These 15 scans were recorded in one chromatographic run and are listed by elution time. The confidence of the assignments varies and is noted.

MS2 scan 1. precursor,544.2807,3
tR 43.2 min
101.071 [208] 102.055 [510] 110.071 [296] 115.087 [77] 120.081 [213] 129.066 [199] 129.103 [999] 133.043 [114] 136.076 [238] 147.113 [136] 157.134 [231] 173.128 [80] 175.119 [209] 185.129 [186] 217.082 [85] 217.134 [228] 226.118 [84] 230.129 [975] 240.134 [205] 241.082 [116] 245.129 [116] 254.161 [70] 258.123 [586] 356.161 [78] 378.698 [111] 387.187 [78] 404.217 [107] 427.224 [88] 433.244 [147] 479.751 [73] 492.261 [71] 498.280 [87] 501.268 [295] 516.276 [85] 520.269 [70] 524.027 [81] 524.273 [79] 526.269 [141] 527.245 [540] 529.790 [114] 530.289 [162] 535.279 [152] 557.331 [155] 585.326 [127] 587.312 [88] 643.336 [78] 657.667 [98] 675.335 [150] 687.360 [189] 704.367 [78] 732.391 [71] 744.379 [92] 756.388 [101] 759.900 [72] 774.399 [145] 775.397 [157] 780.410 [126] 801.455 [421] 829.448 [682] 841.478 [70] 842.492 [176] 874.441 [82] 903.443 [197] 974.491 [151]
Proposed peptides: {"AGESIKETATN[-17.0265]IGASAK": "low, 40%", "other": "low, 60%"}
Observed mass: 1629.820 Da
Peak identities: 147.11 -> y1; 433.24 -> y5; 643.34 -> y7; 744.38 -> y8; 587.31 -> y12(2+); 687.36 -> y14(2+); 780.41 -> y16(2+); 129.07 -> b2; 129.10 -> y1-H2O; 101.07 -> a2; 102.06 -> immonium E

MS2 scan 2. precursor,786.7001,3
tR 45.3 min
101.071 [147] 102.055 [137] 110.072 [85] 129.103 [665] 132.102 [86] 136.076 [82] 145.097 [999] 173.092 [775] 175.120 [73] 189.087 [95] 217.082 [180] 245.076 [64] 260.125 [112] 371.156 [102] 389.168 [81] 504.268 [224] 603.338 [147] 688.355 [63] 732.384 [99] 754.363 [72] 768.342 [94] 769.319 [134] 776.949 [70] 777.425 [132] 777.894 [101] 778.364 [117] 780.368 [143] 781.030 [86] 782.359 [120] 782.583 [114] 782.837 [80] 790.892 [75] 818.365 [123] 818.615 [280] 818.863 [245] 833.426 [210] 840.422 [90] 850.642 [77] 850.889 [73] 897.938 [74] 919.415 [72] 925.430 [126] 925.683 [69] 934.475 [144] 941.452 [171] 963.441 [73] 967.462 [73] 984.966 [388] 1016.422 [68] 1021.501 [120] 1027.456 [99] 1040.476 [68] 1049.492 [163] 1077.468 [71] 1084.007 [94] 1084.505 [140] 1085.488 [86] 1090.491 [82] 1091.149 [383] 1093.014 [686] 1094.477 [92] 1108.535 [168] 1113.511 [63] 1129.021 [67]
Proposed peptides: {"TASESSDVKESQSSTTEVKDEL via the M+1 peak": "very high, 99%"}
Modifications: none
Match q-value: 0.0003
Observed mass: 2357.078 Da (M+1 peak)
Peak identities: 132.10 -> y1; 504.27 -> y4; 603.34 -> y5; 732.38 -> y6; 833.43 -> y7; 934.48 -> y8; 1021.50 -> y9; 1108.54 -> y10; 790.89 -> y14(2+); 840.42 -> y15(2+); 897.94 -> y16(2+); 941.45 -> y17(2+); 984.97 -> y18(2+); 1049.49 -> y19(2+); 1093.01 -> y20(2+); 173.09 -> b2; 260.13 -> b3; 389.17 -> b4; 1113.51 -> b21(2+); 1084.01 -> y20-H2O(2+); 1084.51 -> y20-NH3(2+); 371.16 -> b4-H2O; 1040.48 -> b20-NH3(2+); 145.10 -> a2; 780.37 -> precursor-H2O(3+); 189.09 -> int ST; 217.08 -> int SE; 245.08 -> int DE; 101.07 -> immonium Q; 102.06 -> immonium E

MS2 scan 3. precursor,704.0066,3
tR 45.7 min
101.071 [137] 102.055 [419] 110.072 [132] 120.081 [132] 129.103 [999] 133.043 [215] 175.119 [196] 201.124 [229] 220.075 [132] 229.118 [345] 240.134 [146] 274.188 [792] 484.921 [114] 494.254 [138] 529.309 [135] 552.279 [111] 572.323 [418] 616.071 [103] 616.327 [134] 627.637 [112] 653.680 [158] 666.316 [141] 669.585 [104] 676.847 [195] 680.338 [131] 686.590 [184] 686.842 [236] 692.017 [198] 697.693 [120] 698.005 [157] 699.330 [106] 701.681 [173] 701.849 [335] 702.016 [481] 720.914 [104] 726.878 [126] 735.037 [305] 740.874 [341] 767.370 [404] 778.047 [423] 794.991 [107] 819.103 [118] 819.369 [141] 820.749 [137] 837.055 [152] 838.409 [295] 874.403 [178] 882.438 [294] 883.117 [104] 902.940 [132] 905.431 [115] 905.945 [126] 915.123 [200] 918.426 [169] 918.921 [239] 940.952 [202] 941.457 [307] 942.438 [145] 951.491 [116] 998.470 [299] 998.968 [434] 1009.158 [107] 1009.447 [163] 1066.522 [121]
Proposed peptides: {"IDAN[+0.9840]EEKNKDLASQYDVR via the M+1 peak": "low, 45%", "IDANEEKN[+0.9840]KDLASQYDVR via the M+1 peak": "low, 40%", "IDAN[+0.9840]EEKN[+0.9840]KDLASQYDVR": "very low, 5%"}
Observed mass: 2108.998 Da (M+1 peak)
Peak identities, assuming the first: 175.12 -> y1; 274.19 -> y2; 552.28 -> y4; 680.34 -> y5; 767.37 -> y6; 838.41 -> y7; 951.49 -> y8; 1066.52 -> y9; 905.43 -> y15(2+); 940.95 -> y16(2+); 627.64 -> y16(3+); 998.47 -> y17(2+); 229.12 -> b2; 918.43 -> b16(2+); 201.12 -> a2; 698.01 -> precursor-NH3(3+); 101.07 -> immonium Q; 102.06 -> immonium E; 918.92 -> b16(2+) isotope; 941.46 -> y16(2+) isotope; 998.97 -> y17(2+) isotope

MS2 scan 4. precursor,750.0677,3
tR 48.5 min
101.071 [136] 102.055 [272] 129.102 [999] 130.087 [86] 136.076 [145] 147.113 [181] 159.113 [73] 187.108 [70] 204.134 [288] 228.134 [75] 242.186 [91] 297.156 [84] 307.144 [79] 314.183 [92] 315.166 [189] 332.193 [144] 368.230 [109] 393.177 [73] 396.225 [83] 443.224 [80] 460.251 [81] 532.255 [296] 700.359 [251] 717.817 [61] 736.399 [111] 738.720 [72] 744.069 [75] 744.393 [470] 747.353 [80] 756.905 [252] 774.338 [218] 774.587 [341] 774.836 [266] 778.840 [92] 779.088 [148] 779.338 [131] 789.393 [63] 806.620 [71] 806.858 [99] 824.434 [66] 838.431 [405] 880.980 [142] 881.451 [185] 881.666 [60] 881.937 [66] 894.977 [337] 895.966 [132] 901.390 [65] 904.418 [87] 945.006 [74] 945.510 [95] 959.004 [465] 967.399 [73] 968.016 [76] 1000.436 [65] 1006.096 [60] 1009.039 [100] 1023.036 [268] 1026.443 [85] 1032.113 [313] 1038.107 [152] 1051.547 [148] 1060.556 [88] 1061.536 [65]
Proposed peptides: {"LRRPSYTNGPQEIYIQQGK": "high, 90%"}
Modifications: none
Mass error: +2.3 ppm
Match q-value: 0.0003
Observed mass: 2247.181 Da
Peak identities: 147.11 -> y1; 204.13 -> y2; 332.19 -> y3; 460.25 -> y4; 736.40 -> y6; 700.36 -> b12(2+); 756.91 -> b13(2+); 838.43 -> b14(2+); 894.98 -> b15(2+); 959.00 -> b16(2+); 1023.04 -> b17(2+); 1051.55 -> b18(2+); 129.10 -> y1-H2O; 130.09 -> y1-NH3; 187.11 -> y2-NH3; 314.18 -> y3-H2O; 315.17 -> y3-NH3; 443.22 -> y4-NH3; 744.07 -> precursor-H2O(3+); 744.39 -> precursor-NH3(3+); 101.07 -> immonium Q; 102.06 -> immonium E; 136.08 -> immonium Y

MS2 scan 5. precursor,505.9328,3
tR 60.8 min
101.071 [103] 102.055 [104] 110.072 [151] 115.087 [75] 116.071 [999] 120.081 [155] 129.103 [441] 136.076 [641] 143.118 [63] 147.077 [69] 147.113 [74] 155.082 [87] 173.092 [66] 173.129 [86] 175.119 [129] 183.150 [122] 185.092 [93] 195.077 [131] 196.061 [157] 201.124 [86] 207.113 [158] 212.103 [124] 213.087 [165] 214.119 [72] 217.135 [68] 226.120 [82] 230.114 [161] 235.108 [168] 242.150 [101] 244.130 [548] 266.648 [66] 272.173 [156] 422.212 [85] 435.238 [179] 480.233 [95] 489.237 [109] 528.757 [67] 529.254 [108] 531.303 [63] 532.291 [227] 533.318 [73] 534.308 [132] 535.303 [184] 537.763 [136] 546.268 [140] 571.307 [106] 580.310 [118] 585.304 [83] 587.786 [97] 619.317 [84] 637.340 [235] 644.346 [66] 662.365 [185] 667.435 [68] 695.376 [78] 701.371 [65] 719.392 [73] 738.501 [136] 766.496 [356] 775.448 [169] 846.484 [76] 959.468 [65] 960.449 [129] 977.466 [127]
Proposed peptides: {"QLKYQGN[+0.9840]SGPLVNP": "moderate, 65%", "QLKYQ[+0.9840]GNSGPLVNP": "very low, 15%", "other": "very low, 20%"}
Observed mass: 1514.777 Da
Peak identities, assuming the first: 116.07 -> y1; 230.11 -> y2; 242.15 -> b2; 533.32 -> b4; 977.47 -> b9; 489.24 -> b9(2+); 537.76 -> b10(2+); 212.10 -> y2-H2O; 213.09 -> y2-NH3; 644.35 -> b5-NH3; 701.37 -> b6-NH3; 959.47 -> b9-H2O; 960.45 -> b9-NH3; 480.23 -> b9-H2O(2+); 528.76 -> b10-H2O(2+); 529.25 -> b10-NH3(2+); 585.30 -> b11-H2O(2+); 101.07 -> a1; 136.08 -> immonium Y

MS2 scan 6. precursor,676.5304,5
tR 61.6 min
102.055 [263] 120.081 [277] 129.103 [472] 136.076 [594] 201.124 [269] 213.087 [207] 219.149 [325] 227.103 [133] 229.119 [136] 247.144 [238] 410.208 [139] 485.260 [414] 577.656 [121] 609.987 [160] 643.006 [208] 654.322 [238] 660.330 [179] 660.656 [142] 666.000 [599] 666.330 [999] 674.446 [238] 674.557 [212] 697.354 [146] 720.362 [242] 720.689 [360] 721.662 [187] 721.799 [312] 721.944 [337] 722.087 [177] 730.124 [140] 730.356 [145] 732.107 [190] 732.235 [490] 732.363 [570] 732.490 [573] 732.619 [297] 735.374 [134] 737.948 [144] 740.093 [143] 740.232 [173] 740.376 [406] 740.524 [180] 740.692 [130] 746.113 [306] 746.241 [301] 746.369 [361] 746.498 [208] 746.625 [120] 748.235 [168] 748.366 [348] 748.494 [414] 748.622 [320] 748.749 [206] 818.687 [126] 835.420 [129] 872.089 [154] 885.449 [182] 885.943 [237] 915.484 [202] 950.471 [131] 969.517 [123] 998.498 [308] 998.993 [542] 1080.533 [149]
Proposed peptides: {"VFYLAGNPDIEYPETMQQQQ[+0.9840]QQKSHGGRK": "very low, 15%", "VFYLAGNPDIEYPETMQQ[+0.9840]QQQQKSHGGRK": "very low, 15%", "VFYLAGNPDIEYPETMQQQQQ[+0.9840]QKSHGGRK": "very low, 15%", "VFYLAGNPDIEYPETMQQQ[+0.9840]QQQKSHGGRK": "very low, 15%", "other": "low, 40%"}
Observed mass: 3377.616 Da
Peak identities, assuming the first: 835.42 -> y14(2+); 885.94 -> y15(2+); 950.47 -> y16(2+); 998.99 -> y17(2+); 666.33 -> y17(3+); 1080.53 -> y18(2+); 720.69 -> y18(3+); 872.09 -> y22(3+); 247.14 -> b2; 410.21 -> b3; 129.10 -> y1-H2O; 697.35 -> y12-NH3(2+); 748.37 -> b7-NH3; 219.15 -> a2; 102.06 -> immonium E; 120.08 -> immonium F; 136.08 -> immonium Y

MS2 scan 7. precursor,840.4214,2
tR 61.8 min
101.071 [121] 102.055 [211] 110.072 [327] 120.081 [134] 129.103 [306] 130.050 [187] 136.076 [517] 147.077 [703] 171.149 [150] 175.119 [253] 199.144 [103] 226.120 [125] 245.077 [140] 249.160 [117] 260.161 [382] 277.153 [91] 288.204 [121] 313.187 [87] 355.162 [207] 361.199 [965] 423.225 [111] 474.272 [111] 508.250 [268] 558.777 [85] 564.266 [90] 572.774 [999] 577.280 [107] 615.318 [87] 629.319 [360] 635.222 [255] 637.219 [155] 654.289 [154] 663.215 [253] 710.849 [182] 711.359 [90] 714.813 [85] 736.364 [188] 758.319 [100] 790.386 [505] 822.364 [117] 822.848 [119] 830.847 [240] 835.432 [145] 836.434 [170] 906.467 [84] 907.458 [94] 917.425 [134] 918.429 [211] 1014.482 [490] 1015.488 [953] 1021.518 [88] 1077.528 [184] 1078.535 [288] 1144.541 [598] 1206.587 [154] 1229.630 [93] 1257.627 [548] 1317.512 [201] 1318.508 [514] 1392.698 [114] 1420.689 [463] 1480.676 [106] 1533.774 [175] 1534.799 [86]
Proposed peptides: {"RPSYTNAPQEIYIQ": "high, 85%", "other": "very low, 15%"}
Modifications: none
Mass error: -1.9 ppm
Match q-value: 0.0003
Observed mass: 1678.828 Da
Peak identities: 147.08 -> y1; 260.16 -> y2; 423.23 -> y3; 790.39 -> b7; 508.25 -> b9(2+); 1144.54 -> b10; 572.77 -> b10(2+); 1257.63 -> b11; 629.32 -> b11(2+); 1420.69 -> b12; 710.85 -> b12(2+); 1533.77 -> b13; 130.05 -> y1-NH3; 564.27 -> b10-NH3(2+); 1229.63 -> a11; 1392.70 -> a12; 226.12 -> int PQ; 249.16 -> int IY-CO; 277.15 -> int IY; 355.16 -> int PQE; 101.07 -> immonium Q; 102.06 -> immonium E; 136.08 -> immonium Y

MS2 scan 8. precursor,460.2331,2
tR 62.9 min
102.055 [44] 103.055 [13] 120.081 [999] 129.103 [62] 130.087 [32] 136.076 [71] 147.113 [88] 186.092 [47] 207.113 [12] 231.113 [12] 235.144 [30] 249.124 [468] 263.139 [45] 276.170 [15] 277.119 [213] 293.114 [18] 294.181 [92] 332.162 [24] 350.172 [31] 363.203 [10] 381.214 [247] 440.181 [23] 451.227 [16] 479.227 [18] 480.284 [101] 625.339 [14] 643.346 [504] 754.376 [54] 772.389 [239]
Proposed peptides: {"FEYVSFK": "very high, 99%"}
Modifications: none
Mass error: +3.2 ppm
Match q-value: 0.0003
Observed mass: 918.452 Da
Peak identities: 147.11 -> y1; 294.18 -> y2; 381.21 -> y3; 480.28 -> y4; 643.35 -> y5; 772.39 -> y6; 277.12 -> b2; 440.18 -> b3; 129.10 -> y1-H2O; 130.09 -> y1-NH3; 276.17 -> y2-H2O; 363.20 -> y3-H2O; 625.34 -> y5-H2O; 754.38 -> y6-H2O; 249.12 -> a2; 451.23 -> precursor-H2O(2+); 235.14 -> int YV-CO; 263.14 -> int YV; 293.11 -> int EY; 332.16 -> int YVS-H2O; 350.17 -> int YVS; 102.06 -> immonium E; 120.08 -> immonium F; 136.08 -> immonium Y

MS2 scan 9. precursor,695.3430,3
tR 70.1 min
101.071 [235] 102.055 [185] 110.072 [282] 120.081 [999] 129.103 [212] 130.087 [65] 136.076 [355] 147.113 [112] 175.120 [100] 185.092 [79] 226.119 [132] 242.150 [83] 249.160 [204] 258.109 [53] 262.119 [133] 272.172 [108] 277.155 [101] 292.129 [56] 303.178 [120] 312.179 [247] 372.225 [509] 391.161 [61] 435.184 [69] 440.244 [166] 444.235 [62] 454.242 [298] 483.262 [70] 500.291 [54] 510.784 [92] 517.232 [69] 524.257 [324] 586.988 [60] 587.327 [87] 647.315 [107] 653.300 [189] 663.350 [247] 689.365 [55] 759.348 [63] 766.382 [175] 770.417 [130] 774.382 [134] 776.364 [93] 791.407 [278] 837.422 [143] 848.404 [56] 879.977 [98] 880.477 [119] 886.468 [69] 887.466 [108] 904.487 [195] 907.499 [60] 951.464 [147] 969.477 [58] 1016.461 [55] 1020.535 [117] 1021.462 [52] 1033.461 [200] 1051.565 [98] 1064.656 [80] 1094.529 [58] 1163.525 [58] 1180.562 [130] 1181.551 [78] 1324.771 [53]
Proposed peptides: {"YLAGNQEQEFLQYQPQK": "very high, 99%"}
Modifications: none
Mass error: +2.9 ppm
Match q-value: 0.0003
Observed mass: 2083.007 Da
Peak identities: 147.11 -> y1; 372.23 -> y3; 500.29 -> y4; 663.35 -> y5; 791.41 -> y6; 904.49 -> y7; 1051.57 -> y8; 277.16 -> b2; 647.32 -> b6; 776.36 -> b7; 1033.46 -> b9; 129.10 -> y1-H2O; 130.09 -> y1-NH3; 483.26 -> y4-NH3; 774.38 -> y6-NH3; 887.47 -> y7-NH3; 444.24 -> y7-NH3(2+); 249.16 -> a2; 226.12 -> int QP; 242.15 -> int LQ; 258.11 -> int QE; 292.13 -> int QY; 101.07 -> immonium Q; 102.06 -> immonium E; 120.08 -> immonium F; 136.08 -> immonium Y

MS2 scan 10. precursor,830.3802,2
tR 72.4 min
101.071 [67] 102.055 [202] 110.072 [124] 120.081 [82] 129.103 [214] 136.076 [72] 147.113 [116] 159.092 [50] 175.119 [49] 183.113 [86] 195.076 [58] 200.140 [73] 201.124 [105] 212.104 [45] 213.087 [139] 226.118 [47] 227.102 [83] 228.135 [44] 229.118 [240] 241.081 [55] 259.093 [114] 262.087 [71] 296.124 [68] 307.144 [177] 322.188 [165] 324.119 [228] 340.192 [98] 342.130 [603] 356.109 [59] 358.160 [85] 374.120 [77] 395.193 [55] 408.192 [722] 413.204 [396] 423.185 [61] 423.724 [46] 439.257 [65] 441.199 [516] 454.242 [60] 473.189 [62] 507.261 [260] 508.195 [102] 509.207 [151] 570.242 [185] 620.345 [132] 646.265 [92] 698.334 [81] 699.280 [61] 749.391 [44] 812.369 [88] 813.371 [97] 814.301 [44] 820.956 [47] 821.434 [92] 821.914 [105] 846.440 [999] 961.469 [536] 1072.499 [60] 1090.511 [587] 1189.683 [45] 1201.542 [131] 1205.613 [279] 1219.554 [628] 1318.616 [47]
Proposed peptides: {"ET[-18.0106]EVEEDPELVTC[+57.0215]K": "moderate, 65%", "E[-18.0106]TEVEEDPELVTC[+57.0215]K": "very low, 25%", "other": "very low, 10%"}
Observed mass: 1658.746 Da
Peak identities, assuming the first: 147.11 -> y1; 307.14 -> y2; 408.19 -> y3; 507.26 -> y4; 620.35 -> y5; 749.39 -> y6; 846.44 -> y7; 423.72 -> y7(2+); 961.47 -> y8; 1090.51 -> y9; 1219.55 -> y10; 1318.62 -> y11; 213.09 -> b2; 342.13 -> b3; 441.20 -> b4; 570.24 -> b5; 699.28 -> b6; 129.10 -> y1-H2O; 1072.50 -> y9-H2O; 1201.54 -> y10-H2O; 195.08 -> b2-H2O; 324.12 -> b3-H2O; 423.19 -> b4-H2O; 102.06 -> a1; 413.20 -> a4; 183.11 -> int VT-H2O; 201.12 -> int VT; 227.10 -> int PE; 229.12 -> int EV; 241.08 -> int EE-H2O; 259.09 -> int EE; 262.09 -> int TC[+57.0215]; 356.11 -> int EED-H2O; 358.16 -> int EVE; 374.12 -> int EED; 439.26 -> int PELV; 473.19 -> int VEED

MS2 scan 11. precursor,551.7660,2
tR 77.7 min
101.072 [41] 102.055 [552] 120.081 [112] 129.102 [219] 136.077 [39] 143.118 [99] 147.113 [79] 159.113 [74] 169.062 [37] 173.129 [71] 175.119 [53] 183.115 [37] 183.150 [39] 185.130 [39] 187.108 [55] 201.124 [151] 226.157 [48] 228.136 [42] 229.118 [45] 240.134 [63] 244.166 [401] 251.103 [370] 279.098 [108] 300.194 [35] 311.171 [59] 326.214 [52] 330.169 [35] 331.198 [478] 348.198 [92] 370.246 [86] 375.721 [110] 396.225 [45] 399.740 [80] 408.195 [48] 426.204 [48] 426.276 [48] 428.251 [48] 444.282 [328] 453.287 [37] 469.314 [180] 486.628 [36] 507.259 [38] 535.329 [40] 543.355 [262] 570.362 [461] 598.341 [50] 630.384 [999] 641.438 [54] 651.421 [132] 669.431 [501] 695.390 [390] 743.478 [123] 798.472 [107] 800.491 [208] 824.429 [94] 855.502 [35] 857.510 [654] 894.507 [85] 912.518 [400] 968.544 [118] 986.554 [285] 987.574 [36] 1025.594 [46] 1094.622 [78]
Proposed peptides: {"DYEPFYLR": "low, 55%", "other": "low, 45%"}
Observed mass: 1101.517 Da
Peak identities: 175.12 -> y1; 598.34 -> y4; 695.39 -> y5; 348.20 -> y5(2+); 824.43 -> y6; 279.10 -> b2; 251.10 -> a2; 102.06 -> immonium E; 120.08 -> immonium F; 136.08 -> immonium Y

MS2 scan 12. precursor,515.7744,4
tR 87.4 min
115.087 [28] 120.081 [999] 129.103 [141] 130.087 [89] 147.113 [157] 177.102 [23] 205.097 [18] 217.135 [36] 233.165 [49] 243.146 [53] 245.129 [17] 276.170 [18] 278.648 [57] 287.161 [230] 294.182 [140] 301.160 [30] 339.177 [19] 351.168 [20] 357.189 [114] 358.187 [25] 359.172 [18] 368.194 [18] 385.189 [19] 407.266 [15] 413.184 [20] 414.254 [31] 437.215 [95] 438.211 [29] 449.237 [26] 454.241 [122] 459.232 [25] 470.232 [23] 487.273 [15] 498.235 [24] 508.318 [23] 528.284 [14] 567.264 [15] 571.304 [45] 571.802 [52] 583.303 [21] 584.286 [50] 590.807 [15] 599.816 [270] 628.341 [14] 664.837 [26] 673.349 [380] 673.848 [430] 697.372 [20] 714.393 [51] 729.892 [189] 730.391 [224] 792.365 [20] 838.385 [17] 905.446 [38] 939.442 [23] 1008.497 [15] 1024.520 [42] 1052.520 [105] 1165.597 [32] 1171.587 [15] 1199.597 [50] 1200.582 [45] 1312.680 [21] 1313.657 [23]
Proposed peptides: {"NKNPFLFGSNRFETLFK via the M+1 peak": "high, 90%"}
Modifications: none
Observed mass: 2059.068 Da (M+1 peak)
Peak identities: 147.11 -> y1; 294.18 -> y2; 407.27 -> y3; 508.32 -> y4; 571.30 -> y9(2+); 599.82 -> y10(2+); 673.35 -> y11(2+); 449.24 -> y11(3+); 729.89 -> y12(2+); 243.15 -> b2; 357.19 -> b3; 454.24 -> b4; 301.16 -> b5(2+); 714.39 -> b6; 129.10 -> y1-H2O; 130.09 -> y1-NH3; 276.17 -> y2-H2O; 590.81 -> y10-H2O(2+); 664.84 -> y11-NH3(2+); 339.18 -> b3-H2O; 437.22 -> b4-NH3; 583.30 -> b5-H2O; 584.29 -> b5-NH3; 697.37 -> b6-NH3; 177.10 -> int FG-CO; 205.10 -> int FG; 217.14 -> int PF-CO; 245.13 -> int PF; 359.17 -> int NPF; 120.08 -> immonium F; 571.80 -> y9(2+) isotope; 673.85 -> y11(2+) isotope; 730.39 -> y12(2+) isotope

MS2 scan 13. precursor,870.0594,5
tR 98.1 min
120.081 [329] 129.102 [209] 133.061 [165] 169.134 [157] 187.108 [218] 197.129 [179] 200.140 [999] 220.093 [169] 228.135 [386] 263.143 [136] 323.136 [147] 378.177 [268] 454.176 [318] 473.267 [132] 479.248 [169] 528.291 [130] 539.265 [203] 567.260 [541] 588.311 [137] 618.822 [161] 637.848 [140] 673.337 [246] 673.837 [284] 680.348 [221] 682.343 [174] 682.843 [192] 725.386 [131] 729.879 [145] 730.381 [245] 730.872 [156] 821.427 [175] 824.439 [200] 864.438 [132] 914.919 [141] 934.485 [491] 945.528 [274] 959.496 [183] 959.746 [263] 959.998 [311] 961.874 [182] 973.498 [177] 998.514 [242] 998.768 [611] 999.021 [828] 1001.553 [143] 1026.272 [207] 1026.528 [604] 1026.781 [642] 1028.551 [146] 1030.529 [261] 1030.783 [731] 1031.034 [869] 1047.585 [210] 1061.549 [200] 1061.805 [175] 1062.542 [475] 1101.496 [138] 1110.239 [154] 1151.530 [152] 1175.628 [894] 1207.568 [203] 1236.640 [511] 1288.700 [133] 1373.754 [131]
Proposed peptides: {"ISSDLKPGMVFVVPP[+15.9949]GHPFVTIASNKENLLMIC[+57.0215]FEVNAR via the M+3 peak": "very low, 25%", "ISSDLKPGMVFVVPPGHPFVTIASNKENLLM[+15.9949]IC[+57.0215]FEVNAR via the M+3 peak": "very low, 10%", "other": "moderate, 65%"}
Observed mass: 4345.261 Da (M+3 peak)
Peak identities, assuming the first: 588.31 -> y5; 1061.55 -> y18(2+); 1028.55 -> b10; 1175.63 -> b11; 637.85 -> b12(2+); 1373.75 -> b13; 120.08 -> immonium F

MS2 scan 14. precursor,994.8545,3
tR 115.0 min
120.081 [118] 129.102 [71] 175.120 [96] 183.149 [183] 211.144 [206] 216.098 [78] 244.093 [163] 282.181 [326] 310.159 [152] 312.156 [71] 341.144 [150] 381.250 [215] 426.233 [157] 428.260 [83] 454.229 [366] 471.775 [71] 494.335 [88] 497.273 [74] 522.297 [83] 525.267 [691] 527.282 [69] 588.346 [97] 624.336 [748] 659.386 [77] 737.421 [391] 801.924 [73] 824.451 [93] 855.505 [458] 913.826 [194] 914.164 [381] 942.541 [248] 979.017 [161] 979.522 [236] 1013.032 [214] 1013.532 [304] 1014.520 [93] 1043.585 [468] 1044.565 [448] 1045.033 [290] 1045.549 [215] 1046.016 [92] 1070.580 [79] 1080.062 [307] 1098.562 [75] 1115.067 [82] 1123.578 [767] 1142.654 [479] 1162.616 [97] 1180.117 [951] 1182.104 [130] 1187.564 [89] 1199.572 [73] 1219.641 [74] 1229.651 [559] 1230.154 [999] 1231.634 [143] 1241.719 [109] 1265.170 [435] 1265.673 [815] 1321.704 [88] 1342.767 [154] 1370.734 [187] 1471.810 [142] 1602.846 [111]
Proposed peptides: {"PINEAATGPIGRELFEKEQDDLLADLK": "very low, 20%", "QVQ[-17.0265]SVVIKMGSERNVFVASALIDMYSK": "very low, 15%", "Q[-17.0265]VQSVVIKMGSERNVFVASALIDMYSK": "very low, 15%", "other": "low, 50%"}
Observed mass: 2981.542 Da
Peak identities, assuming the first: 1229.65 -> y22(2+); 1265.17 -> y23(2+); 211.14 -> b2; 454.23 -> b4; 525.27 -> b5; 1098.56 -> b20(2+); 129.10 -> y1-H2O; 1013.53 -> y9-NH3; 183.15 -> a2; 426.23 -> a4; 497.27 -> a5; 120.08 -> immonium F; 1230.15 -> y22(2+) isotope; 1265.67 -> y23(2+) isotope

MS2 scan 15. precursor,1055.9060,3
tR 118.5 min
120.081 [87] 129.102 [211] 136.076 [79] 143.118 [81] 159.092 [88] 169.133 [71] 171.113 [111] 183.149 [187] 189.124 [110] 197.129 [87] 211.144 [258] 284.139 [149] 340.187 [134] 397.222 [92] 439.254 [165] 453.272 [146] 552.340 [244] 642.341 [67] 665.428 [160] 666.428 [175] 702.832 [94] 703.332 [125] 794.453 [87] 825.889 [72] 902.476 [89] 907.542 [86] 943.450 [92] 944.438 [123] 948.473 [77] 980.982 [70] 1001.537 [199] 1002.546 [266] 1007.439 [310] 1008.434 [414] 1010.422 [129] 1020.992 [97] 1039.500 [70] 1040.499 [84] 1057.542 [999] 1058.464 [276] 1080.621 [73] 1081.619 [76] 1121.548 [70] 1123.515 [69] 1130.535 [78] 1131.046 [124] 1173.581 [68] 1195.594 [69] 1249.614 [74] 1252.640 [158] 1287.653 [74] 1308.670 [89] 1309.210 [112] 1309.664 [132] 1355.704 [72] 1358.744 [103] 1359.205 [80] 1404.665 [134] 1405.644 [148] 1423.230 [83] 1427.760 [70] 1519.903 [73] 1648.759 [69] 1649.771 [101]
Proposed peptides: {"IPIEVLLEATKPTLPFPWLPETDM[+15.9949]KVDG": "very low, 30%", "other": "moderate, 70%"}
Observed mass: 3164.696 Da
Peak identities: 1007.44 -> y9; 211.14 -> b2; 453.27 -> b4; 552.34 -> b5; 665.43 -> b6; 907.54 -> b8; 1121.55 -> y20-NH3(2+); 183.15 -> a2; 120.08 -> immonium F; 159.09 -> immonium W

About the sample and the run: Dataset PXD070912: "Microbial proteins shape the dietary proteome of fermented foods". Sample details: material: tempeh; extract: SDS lysate, S-Trap tryptic peptides. The proteins were cleaved with trypsin. Run on Orbitrap Exploris 480, fragmented with HCD.